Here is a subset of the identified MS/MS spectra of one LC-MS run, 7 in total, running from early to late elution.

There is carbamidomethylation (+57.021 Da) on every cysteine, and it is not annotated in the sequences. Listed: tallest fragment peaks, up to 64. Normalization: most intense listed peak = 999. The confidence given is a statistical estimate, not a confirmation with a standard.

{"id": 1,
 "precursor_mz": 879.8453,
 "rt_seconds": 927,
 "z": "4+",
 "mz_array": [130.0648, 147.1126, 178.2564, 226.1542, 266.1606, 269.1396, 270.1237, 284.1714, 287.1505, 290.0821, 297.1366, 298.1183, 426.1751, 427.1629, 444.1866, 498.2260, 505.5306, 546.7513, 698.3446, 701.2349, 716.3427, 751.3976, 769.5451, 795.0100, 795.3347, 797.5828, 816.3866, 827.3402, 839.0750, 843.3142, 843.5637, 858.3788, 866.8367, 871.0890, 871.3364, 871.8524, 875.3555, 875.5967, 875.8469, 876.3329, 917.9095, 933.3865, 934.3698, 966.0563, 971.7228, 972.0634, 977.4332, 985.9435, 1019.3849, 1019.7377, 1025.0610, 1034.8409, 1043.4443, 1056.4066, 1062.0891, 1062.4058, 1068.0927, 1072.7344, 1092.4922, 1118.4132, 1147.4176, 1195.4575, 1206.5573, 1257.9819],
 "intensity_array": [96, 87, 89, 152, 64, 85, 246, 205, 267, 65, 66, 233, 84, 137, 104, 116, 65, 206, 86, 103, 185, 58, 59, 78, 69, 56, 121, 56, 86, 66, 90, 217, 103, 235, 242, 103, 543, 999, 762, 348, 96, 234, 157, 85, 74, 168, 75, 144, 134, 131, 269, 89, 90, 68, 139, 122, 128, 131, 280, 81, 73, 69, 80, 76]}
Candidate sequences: {"QWECDGENDCHDHSDEAPKNPHCTSPEHK": "99%"}
Intensity explained: 65%
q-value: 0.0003
Residues the ladder does not order: Q1-W2, G6-D9, C10-H11, H13-D15, E16-A17, P18-N20, T24-E27
Ions assigned: y1 147.1126, y2 284.1714, y6 698.3446, y7 858.3788, y8^2 498.2260, y9 1092.4922, y9^2 546.7513, y12^2 716.3427, y14^2 816.3866, y17^2 985.9435, y18^2 1043.4443, y20^3 795.0100, y24^3 933.3865, y25^3 971.7228, y26^3 1025.0610, y27^3 1068.0927, b3 444.1866, y2-H2O 266.1606, y8-H2O 977.4332, b2-H2O 297.1366, b2-NH3 298.1183, b3-H2O 426.1751, b3-NH3 427.1629, b5-H2O 701.2349, b17-NH3^2 1034.8409, b19-NH3^2 1147.4176, a2 287.1505, p-H2O^4 875.3555, p-NH3^4 875.5967, int. PK 226.1542, int. EC 290.0821, p-NH3^4 13C 875.8469, y25^3 13C 972.0634

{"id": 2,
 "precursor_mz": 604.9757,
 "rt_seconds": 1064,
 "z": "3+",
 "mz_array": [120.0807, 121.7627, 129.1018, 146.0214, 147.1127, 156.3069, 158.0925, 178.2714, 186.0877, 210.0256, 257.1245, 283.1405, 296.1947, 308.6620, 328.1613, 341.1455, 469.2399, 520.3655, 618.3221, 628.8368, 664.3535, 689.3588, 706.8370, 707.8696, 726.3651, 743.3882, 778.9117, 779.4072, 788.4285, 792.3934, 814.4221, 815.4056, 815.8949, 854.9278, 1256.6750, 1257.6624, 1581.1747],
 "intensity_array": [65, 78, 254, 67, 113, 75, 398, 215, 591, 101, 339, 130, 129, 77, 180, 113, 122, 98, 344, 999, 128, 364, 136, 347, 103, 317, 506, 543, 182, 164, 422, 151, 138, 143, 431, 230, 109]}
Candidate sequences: {"NAAAASAPGADKVAPGTSTR": "90%"}
Intensity explained: 66%
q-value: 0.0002
Residues the ladder does not order: N1-A2, P8-K12, P15-R20
Ions assigned: y6 618.3221, y7 689.3588, y8 788.4285, y13^2 628.8368, y14^2 664.3535, y15^2 707.8696, y16^2 743.3882, y17^2 778.9117, y18^2 814.4221, b2 186.0877, b3 257.1245, b4 328.1613, a2 158.0925, int. PGAD 341.1455, int. PGADK 469.2399, y17^2 13C 779.4072

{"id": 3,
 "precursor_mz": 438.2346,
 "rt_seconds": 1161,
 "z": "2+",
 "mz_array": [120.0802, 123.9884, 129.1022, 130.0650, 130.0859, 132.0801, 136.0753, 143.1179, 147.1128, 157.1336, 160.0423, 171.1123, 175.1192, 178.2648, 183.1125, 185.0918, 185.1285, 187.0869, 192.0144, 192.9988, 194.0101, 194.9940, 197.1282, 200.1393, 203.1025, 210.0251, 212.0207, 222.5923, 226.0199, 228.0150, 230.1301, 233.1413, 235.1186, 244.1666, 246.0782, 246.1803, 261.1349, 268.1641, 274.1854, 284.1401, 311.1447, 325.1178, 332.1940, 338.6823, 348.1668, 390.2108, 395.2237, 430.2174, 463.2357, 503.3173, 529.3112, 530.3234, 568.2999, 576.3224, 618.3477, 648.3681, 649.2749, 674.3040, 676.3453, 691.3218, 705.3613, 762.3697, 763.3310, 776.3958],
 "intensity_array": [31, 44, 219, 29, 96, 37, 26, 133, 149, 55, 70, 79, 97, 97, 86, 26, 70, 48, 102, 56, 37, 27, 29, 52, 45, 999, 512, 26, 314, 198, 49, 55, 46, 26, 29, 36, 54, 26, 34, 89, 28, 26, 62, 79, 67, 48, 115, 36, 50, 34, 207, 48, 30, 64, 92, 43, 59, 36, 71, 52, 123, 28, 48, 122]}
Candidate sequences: {"VAELMGQK": "99%"}
Intensity explained: 21%
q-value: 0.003
Residues the ladder does not order: G6-Q7
Ions assigned: y1 147.1128, y3 332.1940, y4 463.2357, y5 576.3224, y6 705.3613, y7 776.3958, b2 171.1123, y1-H2O 129.1022, y1-NH3 130.0859, b4-H2O 395.2237, a2 143.1179

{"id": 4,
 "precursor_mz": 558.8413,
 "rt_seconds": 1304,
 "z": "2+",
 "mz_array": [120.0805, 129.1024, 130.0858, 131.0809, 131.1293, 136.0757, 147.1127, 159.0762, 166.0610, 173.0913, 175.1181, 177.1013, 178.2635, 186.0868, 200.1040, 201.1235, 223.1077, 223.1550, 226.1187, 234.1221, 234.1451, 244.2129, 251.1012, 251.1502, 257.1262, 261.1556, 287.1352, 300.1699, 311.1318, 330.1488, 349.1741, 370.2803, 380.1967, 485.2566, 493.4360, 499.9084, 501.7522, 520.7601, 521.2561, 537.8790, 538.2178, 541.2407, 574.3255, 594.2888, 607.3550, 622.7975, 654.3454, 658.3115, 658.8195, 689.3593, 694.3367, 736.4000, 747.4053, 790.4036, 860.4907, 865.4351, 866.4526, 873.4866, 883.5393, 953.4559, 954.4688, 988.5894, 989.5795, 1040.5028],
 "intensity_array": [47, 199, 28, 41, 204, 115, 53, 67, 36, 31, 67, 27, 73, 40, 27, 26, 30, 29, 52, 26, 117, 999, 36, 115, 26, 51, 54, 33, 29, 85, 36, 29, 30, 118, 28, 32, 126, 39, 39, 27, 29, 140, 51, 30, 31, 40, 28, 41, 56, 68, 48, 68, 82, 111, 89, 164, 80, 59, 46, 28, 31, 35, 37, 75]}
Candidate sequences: {"KKIWLVDSK": "90%"}
Intensity explained: 15%
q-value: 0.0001
Residues the ladder does not order: W4-V6
Ions assigned: y1 147.1127, y2 234.1451, y3 349.1741, y6 747.4053, y7 860.4907, y8 988.5894, b3 370.2803, b7 883.5393, y1-H2O 129.1024, y1-NH3 130.0858
Further peaks fit a co-eluting peptide: TGQAAGFSYTDANKNK, charge 3, m/z 558.27; its peaks: b2 159.0762, y2 261.1556, b3 287.1352, y6 689.3593, y7 790.4036, y9 1040.5028

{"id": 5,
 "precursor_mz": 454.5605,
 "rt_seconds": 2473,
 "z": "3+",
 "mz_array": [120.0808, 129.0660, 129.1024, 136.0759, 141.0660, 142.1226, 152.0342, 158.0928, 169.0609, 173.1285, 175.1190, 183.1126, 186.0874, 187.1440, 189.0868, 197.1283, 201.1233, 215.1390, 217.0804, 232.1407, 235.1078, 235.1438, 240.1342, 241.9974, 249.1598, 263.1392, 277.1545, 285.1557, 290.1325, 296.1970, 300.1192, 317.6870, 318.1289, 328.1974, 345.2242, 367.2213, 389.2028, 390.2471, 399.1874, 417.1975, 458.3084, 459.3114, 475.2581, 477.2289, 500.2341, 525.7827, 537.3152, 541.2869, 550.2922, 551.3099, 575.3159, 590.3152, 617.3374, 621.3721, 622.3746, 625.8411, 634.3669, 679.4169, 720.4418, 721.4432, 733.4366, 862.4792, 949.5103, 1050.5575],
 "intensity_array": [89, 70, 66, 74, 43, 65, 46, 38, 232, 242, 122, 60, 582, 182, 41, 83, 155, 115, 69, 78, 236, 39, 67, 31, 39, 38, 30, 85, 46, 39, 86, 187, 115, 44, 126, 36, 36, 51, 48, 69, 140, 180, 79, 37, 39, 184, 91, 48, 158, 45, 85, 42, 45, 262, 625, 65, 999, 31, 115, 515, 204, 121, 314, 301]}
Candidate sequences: {"DFGSFEKFKEK": "90%"}
Intensity explained: 8%
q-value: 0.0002
Residues the ladder does not order: D1-F2, G3-E6, F8-K11
Ions assigned: y4 551.3099, y5 679.4169, y9^2 550.2922, y1-H2O 129.1024, y9-H2O^2 541.2869, a2 235.1078, F immonium 120.0808
Further peaks fit a co-eluting peptide: ITVTSEVPFSKR, charge 3, m/z 455.26; its peaks: y1 175.1190, b2 215.1390, y3 390.2471, y4 537.3152, y5 634.3669, y6 733.4366, y7 862.4792, y8 949.5103, y9 1050.5575

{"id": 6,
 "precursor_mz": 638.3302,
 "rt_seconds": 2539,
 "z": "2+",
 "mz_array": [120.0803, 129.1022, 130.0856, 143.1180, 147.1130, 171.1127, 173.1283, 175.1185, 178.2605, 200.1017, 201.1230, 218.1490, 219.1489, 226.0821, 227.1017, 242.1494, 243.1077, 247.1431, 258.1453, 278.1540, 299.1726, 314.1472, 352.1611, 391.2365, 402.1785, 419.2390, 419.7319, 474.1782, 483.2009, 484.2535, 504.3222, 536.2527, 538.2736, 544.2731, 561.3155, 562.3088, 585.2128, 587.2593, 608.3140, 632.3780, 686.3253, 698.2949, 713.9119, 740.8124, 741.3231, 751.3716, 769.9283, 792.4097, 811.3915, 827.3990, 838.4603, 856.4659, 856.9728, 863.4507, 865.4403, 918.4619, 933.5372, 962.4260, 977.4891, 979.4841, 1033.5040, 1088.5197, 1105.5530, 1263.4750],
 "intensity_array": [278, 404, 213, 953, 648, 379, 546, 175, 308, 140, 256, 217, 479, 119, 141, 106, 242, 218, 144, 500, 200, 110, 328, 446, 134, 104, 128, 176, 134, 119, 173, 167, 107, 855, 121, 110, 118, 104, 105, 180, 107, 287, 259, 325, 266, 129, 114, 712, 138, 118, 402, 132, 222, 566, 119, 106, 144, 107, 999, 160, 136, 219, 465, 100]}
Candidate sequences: {"AVQNACQILMK": "99%"}
Intensity explained: 48%
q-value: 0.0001
Residues the ladder does not order: A1-V2
Ions assigned: y1 147.1130, y2 278.1540, y3 391.2365, y4 504.3222, y5 632.3780, y6 792.4097, y7 863.4507, y8 977.4891, y9 1105.5530, b2 171.1127, b3 299.1726, b5 484.2535, y1-H2O 129.1022, y1-NH3 130.0856, y9-NH3 1088.5197, a2 143.1180, int. QI 242.1494, int. QN 243.1077, int. QNA 314.1472, int. CQI 402.1785, int. QNAC 474.1782

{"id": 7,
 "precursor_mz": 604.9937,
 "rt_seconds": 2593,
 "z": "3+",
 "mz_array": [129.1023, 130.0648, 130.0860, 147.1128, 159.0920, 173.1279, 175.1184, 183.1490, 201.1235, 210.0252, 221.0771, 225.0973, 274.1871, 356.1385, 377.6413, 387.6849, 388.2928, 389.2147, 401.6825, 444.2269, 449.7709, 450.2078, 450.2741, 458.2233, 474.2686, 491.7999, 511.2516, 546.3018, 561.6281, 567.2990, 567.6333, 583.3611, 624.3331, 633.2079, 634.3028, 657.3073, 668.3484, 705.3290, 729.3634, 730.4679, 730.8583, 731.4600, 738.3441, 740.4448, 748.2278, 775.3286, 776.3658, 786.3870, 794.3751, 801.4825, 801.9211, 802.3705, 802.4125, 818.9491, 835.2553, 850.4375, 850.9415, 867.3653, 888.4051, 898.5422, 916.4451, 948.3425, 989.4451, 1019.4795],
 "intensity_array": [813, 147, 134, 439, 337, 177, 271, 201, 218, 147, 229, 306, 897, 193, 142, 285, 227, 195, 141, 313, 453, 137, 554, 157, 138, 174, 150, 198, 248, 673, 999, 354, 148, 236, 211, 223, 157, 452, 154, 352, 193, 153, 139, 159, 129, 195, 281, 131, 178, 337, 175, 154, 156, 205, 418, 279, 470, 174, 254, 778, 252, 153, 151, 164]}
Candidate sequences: {"LPM(+15.99)NKEWPANLDLKK": "99%"}
Intensity explained: 41%
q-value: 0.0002
Residues the ladder does not order: M3-E6, A9-D12, L13-K14
Ions assigned: y1 147.1128, y3 388.2928, y7 801.4825, y8 898.5422, y8^2 449.7709, y13^2 801.9211, y14^2 850.4375, y14^3 567.2990, b6 729.3634, b7^2 458.2233, y1-H2O 129.1023, y1-NH3 130.0860, a2 183.1490, int. KEW 444.2269, int. PANLD 511.2516, int. PANLDL 624.3331, W immonium 159.0920, y14^3 13C 567.6333, y14^2 13C 850.9415

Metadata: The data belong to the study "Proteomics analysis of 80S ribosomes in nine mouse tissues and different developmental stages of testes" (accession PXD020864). The sample was obtained from Mus musculus. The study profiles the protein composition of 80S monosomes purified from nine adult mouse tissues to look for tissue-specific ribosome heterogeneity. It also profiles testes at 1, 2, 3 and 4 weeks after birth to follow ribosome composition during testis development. The sample: material: liver; time: adult; extract: 80S ribosome (monosome) proteins. The sample was digested using trypsin. Instrument: Orbitrap Fusion Lumos (fragmentation by HCD).